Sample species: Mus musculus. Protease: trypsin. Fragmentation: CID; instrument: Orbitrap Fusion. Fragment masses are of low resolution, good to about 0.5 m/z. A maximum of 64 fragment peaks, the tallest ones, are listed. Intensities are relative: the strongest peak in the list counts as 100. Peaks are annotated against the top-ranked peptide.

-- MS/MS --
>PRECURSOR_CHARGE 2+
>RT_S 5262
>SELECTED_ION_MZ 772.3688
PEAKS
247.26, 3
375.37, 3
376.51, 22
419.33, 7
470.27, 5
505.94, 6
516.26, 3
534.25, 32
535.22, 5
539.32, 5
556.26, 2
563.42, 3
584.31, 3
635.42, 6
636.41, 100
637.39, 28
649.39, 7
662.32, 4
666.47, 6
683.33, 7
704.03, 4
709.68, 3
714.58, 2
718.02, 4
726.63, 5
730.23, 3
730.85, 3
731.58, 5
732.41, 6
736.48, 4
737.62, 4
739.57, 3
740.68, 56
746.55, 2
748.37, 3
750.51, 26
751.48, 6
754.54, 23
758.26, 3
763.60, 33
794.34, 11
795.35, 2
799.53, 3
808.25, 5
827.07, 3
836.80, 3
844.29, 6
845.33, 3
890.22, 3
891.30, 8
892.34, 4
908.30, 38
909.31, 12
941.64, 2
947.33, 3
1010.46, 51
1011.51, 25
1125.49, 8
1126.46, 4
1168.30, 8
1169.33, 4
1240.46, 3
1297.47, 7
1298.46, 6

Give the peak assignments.
| m/z | ion |
|---|---|
| 636.41 | y3 |
| 1010.46 | y6 |
| 908.30 | b8 |
| 763.60 | prec-H2O 2+ |
| 534.25 | b5 |
| 637.39 | y3 isotope |
| 750.51 | y4 |
| 1011.51 | y6 isotope |
| 376.51 | y1 |
| 909.31 | b8 isotope |
| 794.34 | b7 |
| 891.30 | b8-NH3 |
| 1125.49 | y7 |
| 649.39 | y9 2+ |
| 419.33 | b4 |
| 732.41 | y4-H2O |
| 751.48 | y4 isotope |
| 539.32 | y2 |
| 535.22 | b5 isotope |
| 1126.46 | y7 isotope |
| 892.34 | b8-NH3 isotope |
| 516.26 | b5-H2O |
| 890.22 | b8-H2O |
| 247.26 | b2 |
| 563.42 | y7 2+ |
| 795.35 | b7 isotope |

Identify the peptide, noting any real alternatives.
M(ox)VGDDPYNPYK(tmt) 0.99